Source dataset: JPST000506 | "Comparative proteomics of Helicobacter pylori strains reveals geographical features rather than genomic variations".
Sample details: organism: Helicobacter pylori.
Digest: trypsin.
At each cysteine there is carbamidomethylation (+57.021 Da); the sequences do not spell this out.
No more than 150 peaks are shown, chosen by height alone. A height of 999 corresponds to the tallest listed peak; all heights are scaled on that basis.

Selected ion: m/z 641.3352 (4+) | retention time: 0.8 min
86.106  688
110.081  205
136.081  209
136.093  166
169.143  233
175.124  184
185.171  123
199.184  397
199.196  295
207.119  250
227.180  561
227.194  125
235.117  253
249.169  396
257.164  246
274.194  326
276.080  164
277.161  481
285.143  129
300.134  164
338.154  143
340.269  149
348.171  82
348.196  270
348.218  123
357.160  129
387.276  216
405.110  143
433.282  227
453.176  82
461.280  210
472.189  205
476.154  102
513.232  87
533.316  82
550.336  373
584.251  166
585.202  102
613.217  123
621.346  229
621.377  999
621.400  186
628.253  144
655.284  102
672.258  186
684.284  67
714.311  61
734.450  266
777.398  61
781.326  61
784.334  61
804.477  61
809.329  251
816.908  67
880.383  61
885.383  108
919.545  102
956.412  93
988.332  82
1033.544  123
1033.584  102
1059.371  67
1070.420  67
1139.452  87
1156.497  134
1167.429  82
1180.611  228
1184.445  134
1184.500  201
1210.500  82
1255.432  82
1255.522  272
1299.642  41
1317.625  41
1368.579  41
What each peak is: 274.19 y2, 387.28 y3, 550.34 y4, 621.38 y5, 734.45 y6, 919.55 y8, 1033.58 y9, 816.91 y14^2, 227.18 b2, 257.16 y2-NH3, 533.32 y4-NH3, 199.18 a2, 300.13 int(NNA), 348.20 int(LYA), 357.16 int(PVC), 405.11 int(CDE), 453.18 int(DEAH), 461.28 int(ILYA), 472.19 int(PVCD)
Match: LILYAPVCDEAHFNNAIAYLVR [very likely, 90%]
Molecular formula: C118H180N30O32S
Precursor mass error: +0.6 ppm
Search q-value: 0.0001
Neutral mass: 2561.312 Da
Residues the ladder does not order: L3-C8, D9-F13, N15-A16, V21-R22